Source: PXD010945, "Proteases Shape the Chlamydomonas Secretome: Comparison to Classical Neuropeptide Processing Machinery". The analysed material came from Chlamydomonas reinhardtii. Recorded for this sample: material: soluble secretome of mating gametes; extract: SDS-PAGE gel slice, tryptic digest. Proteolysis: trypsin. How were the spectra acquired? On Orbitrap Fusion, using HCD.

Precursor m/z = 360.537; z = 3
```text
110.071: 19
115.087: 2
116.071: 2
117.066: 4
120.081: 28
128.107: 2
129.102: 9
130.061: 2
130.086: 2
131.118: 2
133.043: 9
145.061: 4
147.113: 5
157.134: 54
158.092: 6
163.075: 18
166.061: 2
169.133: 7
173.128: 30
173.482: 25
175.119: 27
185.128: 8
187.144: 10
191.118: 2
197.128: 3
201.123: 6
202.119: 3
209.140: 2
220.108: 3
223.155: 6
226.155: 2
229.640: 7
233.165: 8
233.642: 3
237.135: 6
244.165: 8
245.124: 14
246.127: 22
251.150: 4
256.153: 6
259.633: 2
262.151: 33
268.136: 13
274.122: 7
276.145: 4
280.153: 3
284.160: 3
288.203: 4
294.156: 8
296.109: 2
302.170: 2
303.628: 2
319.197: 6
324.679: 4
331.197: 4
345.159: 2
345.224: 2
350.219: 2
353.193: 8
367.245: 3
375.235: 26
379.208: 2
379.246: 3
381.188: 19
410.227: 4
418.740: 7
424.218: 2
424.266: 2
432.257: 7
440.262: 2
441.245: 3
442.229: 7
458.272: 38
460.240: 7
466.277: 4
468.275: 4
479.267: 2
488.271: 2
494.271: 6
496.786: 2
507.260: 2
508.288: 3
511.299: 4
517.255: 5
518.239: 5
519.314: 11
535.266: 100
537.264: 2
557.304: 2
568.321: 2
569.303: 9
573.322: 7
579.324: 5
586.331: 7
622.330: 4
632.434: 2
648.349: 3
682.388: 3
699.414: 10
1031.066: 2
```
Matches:
* SGVHIQPVSR, 99%
Elemental formula: C46H78N16O14 | Cleavages seen: 8 of 9 | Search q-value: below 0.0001 | Source protein: Uncharacterized protein (CHLRE_17g699600v5, A8IQL7) | Residues: 229-238 | Order taken from the database: P7-V8
Annotated peaks:
y4 458.272
y2 262.151
y1 175.119
b4 381.188
immonium H 110.071
y2-NH3 245.124
y6 699.414
y5-NH3 569.303
internal-GVH 294.156
a4 353.193
y5 586.331
y4(2+) 229.640
y7(2+) 418.740
y1-NH3 158.092
b5 494.271
y7-NH3(2+) 410.227
a5 466.277
b6 622.330
a2 117.066
y8(2+) 468.275
b2 145.061
y6-NH3 682.388
y4-NH3 441.245
internal-PVS 284.160
y4-H2O 440.262
internal-HIQ 379.208
internal-VHI 350.219
y5-H2O 568.321
y9(2+) 496.786
y9-NH3(2+) 488.271